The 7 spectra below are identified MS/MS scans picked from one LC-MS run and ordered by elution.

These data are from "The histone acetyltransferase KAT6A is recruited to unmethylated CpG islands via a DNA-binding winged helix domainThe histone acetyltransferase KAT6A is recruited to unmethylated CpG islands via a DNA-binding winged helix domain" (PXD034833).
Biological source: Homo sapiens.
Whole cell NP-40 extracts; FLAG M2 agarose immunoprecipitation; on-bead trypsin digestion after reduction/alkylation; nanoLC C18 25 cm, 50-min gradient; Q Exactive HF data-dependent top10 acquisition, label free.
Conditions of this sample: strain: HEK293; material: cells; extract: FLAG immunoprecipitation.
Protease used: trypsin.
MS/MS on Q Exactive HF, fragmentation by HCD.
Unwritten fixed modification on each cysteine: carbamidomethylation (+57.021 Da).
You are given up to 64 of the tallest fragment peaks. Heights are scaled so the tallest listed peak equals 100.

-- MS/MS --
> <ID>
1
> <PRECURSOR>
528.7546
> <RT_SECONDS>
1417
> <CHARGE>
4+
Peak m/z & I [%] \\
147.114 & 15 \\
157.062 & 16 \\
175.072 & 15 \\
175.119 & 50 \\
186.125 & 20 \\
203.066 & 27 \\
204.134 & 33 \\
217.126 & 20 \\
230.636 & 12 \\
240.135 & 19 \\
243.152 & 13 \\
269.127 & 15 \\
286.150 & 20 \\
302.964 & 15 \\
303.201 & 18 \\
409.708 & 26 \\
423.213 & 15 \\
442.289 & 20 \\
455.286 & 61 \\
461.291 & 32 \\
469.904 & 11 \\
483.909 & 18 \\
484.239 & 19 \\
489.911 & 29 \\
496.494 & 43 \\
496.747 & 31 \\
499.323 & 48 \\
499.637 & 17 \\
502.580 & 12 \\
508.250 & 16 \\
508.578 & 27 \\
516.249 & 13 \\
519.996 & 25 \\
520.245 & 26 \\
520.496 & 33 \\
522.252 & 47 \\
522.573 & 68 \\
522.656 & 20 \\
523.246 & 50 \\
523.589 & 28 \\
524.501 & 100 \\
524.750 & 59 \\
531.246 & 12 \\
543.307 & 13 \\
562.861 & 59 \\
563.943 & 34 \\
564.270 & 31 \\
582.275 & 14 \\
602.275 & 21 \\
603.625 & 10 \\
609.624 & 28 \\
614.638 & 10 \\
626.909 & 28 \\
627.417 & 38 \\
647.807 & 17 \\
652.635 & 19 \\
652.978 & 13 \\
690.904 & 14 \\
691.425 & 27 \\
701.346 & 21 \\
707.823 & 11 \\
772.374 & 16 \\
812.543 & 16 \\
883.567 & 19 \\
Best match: ERHPSWRSEETQERER
Confidence: 0.99
Other candidates: none
Identified fragments: 175.119 [y1] | 230.636 [y3^2] | 409.708 [y6^2] | 582.275 [y9^2] | 502.580 [y11^3] | 563.943 [y13^3] | 609.624 [y14^3] | 286.150 [b2] | 423.213 [b3] | 647.807 [b10^2] | 508.578 [b12^3] | 603.625 [b14^3] | 269.127 [b2-NH3] | 524.501 [prec-NH3^4] | 524.750 [prec-NH3^4 iso1]

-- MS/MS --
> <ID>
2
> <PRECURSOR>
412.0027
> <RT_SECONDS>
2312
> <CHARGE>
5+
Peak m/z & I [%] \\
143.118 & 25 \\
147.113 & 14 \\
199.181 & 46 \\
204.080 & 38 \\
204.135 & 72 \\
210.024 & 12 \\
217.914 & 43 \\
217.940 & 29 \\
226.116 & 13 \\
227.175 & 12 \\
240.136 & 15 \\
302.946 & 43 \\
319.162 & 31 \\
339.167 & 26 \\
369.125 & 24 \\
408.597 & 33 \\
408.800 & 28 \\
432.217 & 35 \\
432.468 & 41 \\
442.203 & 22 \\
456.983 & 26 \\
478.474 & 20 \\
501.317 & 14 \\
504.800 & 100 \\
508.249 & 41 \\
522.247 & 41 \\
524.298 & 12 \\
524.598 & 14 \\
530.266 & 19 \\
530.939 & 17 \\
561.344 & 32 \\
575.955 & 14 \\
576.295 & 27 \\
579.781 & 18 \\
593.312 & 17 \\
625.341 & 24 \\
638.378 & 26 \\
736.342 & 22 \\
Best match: CAVHGERLHLFCEKDGK
Confidence: 0.99
Other candidates: none
Identified fragments: 147.113 [y1] | 204.135 [y2] | 319.162 [y3] | 576.295 [y5] | 442.203 [y7^2] | 530.266 [y13^3] | 575.955 [y14^3] | 522.247 [b9-NH3^2] | 204.080 [a2] | 408.597 [prec-NH3^5] | 408.800 [prec-NH3^5 iso1]

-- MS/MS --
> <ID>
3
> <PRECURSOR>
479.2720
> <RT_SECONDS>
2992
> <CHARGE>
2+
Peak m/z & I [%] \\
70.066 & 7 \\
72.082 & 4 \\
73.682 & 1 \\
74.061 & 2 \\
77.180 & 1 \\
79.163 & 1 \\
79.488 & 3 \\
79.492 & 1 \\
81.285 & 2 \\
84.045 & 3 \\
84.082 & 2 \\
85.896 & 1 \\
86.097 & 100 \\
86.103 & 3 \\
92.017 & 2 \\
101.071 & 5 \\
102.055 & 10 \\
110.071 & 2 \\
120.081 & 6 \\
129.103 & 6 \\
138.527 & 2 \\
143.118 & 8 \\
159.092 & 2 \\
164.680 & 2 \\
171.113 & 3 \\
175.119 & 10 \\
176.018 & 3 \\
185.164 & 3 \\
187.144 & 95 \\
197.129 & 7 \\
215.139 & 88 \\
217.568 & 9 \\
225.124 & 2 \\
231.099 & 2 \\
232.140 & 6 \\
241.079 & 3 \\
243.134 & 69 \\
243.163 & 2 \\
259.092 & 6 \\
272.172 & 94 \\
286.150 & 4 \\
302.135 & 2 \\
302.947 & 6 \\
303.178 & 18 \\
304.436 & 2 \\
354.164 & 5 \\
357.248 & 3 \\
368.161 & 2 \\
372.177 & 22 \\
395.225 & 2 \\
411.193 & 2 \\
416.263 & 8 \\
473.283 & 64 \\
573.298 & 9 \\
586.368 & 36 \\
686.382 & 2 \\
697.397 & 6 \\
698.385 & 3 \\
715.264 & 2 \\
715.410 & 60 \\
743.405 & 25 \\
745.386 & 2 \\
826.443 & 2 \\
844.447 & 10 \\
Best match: LEELGLAGR
Confidence: 0.99
Other candidates: none
Identified fragments: 175.119 [y1] | 232.140 [y2] | 303.178 [y3] | 416.263 [y4] | 473.283 [y5] | 586.368 [y6] | 715.410 [y7] | 844.447 [y8] | 243.134 [b2] | 372.177 [b3] | 286.150 [y3-NH3] | 697.397 [y7-H2O] | 698.385 [y7-NH3] | 826.443 [y8-H2O] | 225.124 [b2-H2O] | 354.164 [b3-H2O] | 215.139 [a2] | 143.118 [internal-LG-CO] | 171.113 [internal-LG] | 231.099 [internal-EE-CO] | 259.092 [internal-EE] | 84.045 [imm(E-H2O)] | 86.097 [imm(L/I)] | 102.055 [imm(E)]

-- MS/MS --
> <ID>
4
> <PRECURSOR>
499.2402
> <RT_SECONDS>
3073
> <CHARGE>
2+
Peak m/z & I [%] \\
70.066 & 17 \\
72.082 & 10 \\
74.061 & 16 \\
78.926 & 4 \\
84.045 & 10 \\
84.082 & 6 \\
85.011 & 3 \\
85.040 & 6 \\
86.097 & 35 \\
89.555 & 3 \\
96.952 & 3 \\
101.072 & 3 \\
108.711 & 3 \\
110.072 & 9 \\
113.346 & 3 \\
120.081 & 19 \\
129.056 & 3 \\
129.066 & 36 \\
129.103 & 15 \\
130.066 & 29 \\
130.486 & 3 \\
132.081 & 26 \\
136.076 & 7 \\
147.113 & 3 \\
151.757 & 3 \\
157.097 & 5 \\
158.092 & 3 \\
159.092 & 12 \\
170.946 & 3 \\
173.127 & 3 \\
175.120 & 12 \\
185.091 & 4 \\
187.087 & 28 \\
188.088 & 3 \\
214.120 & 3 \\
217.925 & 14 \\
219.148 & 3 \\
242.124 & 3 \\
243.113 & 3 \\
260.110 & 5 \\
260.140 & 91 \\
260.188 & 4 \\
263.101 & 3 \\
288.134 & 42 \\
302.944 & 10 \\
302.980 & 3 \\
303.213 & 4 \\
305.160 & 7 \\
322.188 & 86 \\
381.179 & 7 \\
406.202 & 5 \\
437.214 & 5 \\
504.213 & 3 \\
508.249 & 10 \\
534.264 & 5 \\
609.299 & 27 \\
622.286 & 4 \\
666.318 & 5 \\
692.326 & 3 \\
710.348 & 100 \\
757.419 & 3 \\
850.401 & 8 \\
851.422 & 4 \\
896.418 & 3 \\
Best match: TWTTADFR
Confidence: 0.99
Other candidates: none
Identified fragments: 175.120 [y1] | 322.188 [y2] | 437.214 [y3] | 508.249 [y4] | 609.299 [y5] | 710.348 [y6] | 896.418 [y7] | 288.134 [b2] | 158.092 [y1-NH3] | 305.160 [y2-NH3] | 74.061 [a1] | 260.140 [a2] | 263.101 [internal-DF] | 120.081 [imm(F)] | 159.092 [imm(W)]

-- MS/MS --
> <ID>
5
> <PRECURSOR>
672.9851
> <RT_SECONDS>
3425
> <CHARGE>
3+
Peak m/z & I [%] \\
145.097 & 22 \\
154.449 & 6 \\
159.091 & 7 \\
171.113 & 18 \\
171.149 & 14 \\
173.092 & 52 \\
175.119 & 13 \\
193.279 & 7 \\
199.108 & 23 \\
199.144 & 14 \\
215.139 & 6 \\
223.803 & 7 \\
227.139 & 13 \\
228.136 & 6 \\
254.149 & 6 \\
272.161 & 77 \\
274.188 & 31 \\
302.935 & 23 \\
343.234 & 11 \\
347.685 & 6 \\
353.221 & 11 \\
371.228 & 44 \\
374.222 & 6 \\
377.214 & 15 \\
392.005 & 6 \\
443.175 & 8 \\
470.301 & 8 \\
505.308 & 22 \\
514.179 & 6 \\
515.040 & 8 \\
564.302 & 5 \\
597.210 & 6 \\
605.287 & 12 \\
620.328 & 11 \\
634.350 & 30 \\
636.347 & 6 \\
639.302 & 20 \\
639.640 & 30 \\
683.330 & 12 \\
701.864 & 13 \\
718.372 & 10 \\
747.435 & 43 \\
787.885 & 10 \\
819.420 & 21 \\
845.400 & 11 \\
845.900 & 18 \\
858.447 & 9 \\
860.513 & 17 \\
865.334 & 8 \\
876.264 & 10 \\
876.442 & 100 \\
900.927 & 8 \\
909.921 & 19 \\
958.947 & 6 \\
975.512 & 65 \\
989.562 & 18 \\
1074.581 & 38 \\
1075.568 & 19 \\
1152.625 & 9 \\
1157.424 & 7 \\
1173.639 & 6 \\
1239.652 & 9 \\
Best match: TPEDGDYSYEIIEKTTR
Confidence: 0.99
Other candidates: none
Identified fragments: 175.119 [y1] | 377.214 [y3] | 505.308 [y4] | 634.350 [y5] | 747.435 [y6] | 374.222 [y6^2] | 860.513 [y7] | 989.562 [y8] | 1152.625 [y9] | 1239.652 [y10] | 620.328 [y10^2] | 701.864 [y11^2] | 787.885 [y13^2] | 845.400 [y14^2] | 909.921 [y15^2] | 639.302 [y16^3] | 199.108 [b2] | 443.175 [b4] | 1157.424 [b10] | 900.927 [y15-H2O^2] | 597.210 [b6-H2O] | 171.113 [a2] | 514.179 [internal-PEDGD] | 639.640 [y16^3 iso1] | 845.900 [y14^2 iso1]
Probable second peptide in the scan: TAVVVGTITDDVR, charge 2, m/z 673.37; its peaks: 173.092 [b2] | 272.161 [b3] | 274.188 [y2] | 371.228 [b4] | 605.287 [y5] | 718.372 [y6] | 819.420 [y7] | 876.442 [y8] | 975.512 [y9] | 1074.581 [y10] | 1173.639 [y11]

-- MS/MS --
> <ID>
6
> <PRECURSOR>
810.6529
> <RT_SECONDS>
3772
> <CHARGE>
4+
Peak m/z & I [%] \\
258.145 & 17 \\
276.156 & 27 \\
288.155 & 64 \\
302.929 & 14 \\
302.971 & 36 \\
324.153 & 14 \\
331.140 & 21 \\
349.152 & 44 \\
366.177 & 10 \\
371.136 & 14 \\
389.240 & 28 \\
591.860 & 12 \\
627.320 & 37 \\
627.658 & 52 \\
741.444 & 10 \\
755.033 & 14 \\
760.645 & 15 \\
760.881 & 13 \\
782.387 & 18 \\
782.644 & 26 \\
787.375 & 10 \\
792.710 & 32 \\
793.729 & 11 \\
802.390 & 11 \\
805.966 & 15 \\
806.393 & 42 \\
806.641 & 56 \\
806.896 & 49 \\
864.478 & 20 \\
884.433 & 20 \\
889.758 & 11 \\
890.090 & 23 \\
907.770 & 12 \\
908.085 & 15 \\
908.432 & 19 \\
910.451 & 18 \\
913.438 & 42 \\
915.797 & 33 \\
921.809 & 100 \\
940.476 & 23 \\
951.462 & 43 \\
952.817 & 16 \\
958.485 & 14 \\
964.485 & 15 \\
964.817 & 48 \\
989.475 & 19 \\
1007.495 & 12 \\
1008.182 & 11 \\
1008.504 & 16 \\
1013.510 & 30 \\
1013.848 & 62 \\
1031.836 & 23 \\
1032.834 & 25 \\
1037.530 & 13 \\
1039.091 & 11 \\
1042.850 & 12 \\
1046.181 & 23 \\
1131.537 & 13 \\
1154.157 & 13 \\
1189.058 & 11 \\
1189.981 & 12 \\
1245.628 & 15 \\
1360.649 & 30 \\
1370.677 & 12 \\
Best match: NSFQPISSLRDDERRESATADAGYAILEK
Confidence: 0.90
Other candidates: none
Identified fragments: 276.156 [y2] | 389.240 [y3] | 864.478 [y8] | 940.476 [y17^2] | 627.320 [y17^3] | 793.729 [y21^3] | 921.809 [y25^3] | 964.485 [y26^3] | 1013.510 [y27^3] | 349.152 [b3] | 1245.628 [b11] | 1360.649 [b12] | 792.710 [b21^3] | 889.758 [b24^3] | 913.438 [b25^3] | 1031.836 [b28^3] | 258.145 [y2-H2O] | 989.475 [y18-NH3^2] | 331.140 [b3-H2O] | 806.393 [prec-NH3^4] | 288.155 [internal-ISS] | 627.658 [y17^3 iso1] | 806.641 [prec-NH3^4 iso1] | 806.896 [prec-NH3^4 iso2] | 890.090 [b24^3 iso1] | 964.817 [y26^3 iso1] | 1013.848 [y27^3 iso1]

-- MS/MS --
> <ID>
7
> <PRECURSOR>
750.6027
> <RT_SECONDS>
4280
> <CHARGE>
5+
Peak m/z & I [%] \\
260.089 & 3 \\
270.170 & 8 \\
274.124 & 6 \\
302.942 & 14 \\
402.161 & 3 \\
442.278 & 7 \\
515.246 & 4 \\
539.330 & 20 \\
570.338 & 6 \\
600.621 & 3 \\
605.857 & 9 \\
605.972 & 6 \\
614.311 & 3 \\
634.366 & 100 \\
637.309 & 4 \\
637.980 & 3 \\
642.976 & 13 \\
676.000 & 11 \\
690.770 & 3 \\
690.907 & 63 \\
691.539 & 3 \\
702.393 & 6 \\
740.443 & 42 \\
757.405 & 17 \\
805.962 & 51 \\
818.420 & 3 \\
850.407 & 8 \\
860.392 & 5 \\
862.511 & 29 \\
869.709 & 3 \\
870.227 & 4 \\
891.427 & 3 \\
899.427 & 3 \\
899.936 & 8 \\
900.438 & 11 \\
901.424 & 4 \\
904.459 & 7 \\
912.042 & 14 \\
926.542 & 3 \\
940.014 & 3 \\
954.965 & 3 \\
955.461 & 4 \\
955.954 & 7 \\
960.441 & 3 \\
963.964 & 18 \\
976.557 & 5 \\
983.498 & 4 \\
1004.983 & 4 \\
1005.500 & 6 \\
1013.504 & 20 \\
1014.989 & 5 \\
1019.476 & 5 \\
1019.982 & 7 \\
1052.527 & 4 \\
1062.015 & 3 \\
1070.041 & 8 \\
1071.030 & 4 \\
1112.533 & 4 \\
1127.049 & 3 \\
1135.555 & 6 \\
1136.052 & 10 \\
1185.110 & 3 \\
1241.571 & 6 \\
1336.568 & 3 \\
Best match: CLLDRVPEEEKDTNVQVLMVLGAGRGPLVNASLR
Confidence: 0.90
Other candidates: none
Identified fragments: 926.542 [y9] | 570.338 [y11^2] | 605.857 [y12^2] | 634.366 [y13^2] | 690.907 [y14^2] | 740.443 [y15^2] | 805.962 [y16^2] | 862.511 [y17^2] | 912.042 [y18^2] | 274.124 [b2] | 757.405 [b6] | 983.498 [b8] | 1112.533 [b9] | 1241.571 [b10] | 850.407 [b14^2] | 899.936 [b15^2] | 963.964 [b16^2] | 642.976 [b16^3] | 1013.504 [b17^2] | 676.000 [b17^3] | 1070.041 [b18^2] | 1135.555 [b19^2] | 1185.110 [b20^2] | 891.427 [b15-NH3^2] | 954.965 [b16-H2O^2] | 955.461 [b16-NH3^2] | 1004.983 [b17-NH3^2] | 1127.049 [b19-NH3^2] | 900.438 [b15^2 iso1] | 955.954 [b16-NH3^2 iso1] | 1136.052 [b19^2 iso1]
Probable second peptide in the scan: SGDAAIVDMVPGKPMCVESFSDYPPLGR, charge 4, m/z 749.61; its peaks: 260.089 [b3] | 402.161 [b5] | 442.278 [y4] | 515.246 [b6] | 539.330 [y5] | 614.311 [b7] | 702.393 [y6]